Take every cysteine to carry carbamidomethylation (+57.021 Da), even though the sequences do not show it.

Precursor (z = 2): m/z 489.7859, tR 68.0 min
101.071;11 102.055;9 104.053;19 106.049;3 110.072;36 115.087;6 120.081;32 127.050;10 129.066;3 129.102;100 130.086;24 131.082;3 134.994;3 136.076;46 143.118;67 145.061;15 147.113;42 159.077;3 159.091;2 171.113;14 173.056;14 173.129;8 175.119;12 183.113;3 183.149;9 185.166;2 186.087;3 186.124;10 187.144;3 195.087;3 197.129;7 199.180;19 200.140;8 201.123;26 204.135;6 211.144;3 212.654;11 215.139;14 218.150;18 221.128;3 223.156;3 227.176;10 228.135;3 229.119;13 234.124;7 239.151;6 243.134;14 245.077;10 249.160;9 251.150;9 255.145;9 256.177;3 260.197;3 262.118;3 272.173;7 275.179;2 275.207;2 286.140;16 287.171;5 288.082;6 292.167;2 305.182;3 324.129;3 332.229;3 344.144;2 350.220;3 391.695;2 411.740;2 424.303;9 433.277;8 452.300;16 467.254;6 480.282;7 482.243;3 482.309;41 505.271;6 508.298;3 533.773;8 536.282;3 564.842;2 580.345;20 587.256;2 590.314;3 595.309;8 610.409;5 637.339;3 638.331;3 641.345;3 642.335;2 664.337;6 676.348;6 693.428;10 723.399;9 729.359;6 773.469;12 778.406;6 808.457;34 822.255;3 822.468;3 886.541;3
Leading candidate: GIDIFTGKK
Match probability: 0.99
Mods: none | Molecular formula: C45H75N11O13 | Monoisotopic mass: 977.5546 Da | Mass error: +2.7 ppm | Intensity explained: 36% | Bond coverage: 7 of 8 | Peptide ends: one end was not made by the enzyme
Peak annotations:
  120.081 immonium F
  129.102 y1-H2O
  130.086 y1-NH3
  143.118 a2
  147.113 y1
  171.113 b2
  275.207 y2
  286.140 b3
  287.171 int. TGK
  332.229 y3
  433.277 y4
  580.345 y5
  693.428 y6
  808.457 y7

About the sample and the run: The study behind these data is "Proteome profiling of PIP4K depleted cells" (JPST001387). The biological material was derived from Homo sapiens. Conditions of this sample: strain: U2OS; material: cells. Proteins were digested with trypsin. Which instrument? Q Exactive.